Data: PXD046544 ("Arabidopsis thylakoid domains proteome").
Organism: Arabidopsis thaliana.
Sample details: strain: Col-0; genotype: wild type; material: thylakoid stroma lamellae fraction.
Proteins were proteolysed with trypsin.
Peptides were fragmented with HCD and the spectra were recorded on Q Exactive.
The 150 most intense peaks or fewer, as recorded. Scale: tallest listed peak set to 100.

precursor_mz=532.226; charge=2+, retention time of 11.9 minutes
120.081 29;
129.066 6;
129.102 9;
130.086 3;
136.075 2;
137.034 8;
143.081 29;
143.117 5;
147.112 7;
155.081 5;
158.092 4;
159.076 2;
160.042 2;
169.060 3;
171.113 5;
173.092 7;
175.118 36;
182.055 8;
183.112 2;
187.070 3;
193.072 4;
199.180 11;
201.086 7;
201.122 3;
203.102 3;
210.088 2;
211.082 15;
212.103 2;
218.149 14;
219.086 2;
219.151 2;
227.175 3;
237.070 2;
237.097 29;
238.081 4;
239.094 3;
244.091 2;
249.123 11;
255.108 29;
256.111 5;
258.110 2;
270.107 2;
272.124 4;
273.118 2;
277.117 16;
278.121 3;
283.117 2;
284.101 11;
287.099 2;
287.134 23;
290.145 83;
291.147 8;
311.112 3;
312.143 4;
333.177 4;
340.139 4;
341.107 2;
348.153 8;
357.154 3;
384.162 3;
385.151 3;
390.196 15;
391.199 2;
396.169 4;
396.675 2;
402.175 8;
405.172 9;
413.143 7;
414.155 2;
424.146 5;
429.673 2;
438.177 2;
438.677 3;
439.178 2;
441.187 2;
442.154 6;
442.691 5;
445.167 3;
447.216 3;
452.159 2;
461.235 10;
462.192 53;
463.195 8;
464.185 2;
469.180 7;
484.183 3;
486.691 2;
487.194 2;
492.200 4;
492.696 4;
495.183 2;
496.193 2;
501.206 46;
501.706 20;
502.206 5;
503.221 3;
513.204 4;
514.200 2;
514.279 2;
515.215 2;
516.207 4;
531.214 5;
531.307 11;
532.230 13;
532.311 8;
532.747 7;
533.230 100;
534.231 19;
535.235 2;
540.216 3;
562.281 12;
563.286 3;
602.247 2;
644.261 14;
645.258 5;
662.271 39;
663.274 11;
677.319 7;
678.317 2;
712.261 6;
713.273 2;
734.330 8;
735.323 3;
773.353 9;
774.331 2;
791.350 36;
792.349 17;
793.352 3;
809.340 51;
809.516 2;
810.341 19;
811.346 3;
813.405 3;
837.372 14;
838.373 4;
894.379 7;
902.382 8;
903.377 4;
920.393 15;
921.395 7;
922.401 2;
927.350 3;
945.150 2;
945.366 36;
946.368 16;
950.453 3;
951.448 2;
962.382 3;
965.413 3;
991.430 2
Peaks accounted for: 175.118 y1 +R | 290.145 y2 +D | 405.172 y3 +D | 462.192 y4 +G | 662.271 y6 +EA | 809.340 y7 +F | 255.108 b2 +TH(ox) | 402.175 b3 +F | 445.167 b8++ | 158.092 y1-NH3 | 273.118 y2-NH3 | 515.215 y5-H2O | 516.207 y5-NH3 | 258.110 y5-H2O++ | 644.261 y6-H2O | 396.169 y7-H2O++ | 945.366 y8-NH3 | 237.097 b2-H2O | 384.162 b3-H2O | 513.204 b4-H2O | 129.066 internal-AG | 173.092 internal-EA-CO | 201.086 internal-EA | 244.091 internal-AGD | 249.123 internal-FE-CO | 277.117 internal-FE | 348.153 internal-FEA | 501.206 internal-H(ox)FEA | 120.081 immonium F | 256.111 b2 13C | 278.121 internal-FE 13C | 291.147 y2 13C | 396.675 y7-H2O++ 13C | 463.195 y4 13C | 502.206 internal-H(ox)FEA 13C | 645.258 y6-H2O 13C | 663.274 y6 13C | 810.341 y7 13C | 811.346 y7 13C2 | 946.368 y8-NH3 13C
Best match: TH(ox)FEAGDDR
Reliability: 0.75
Competing matches: -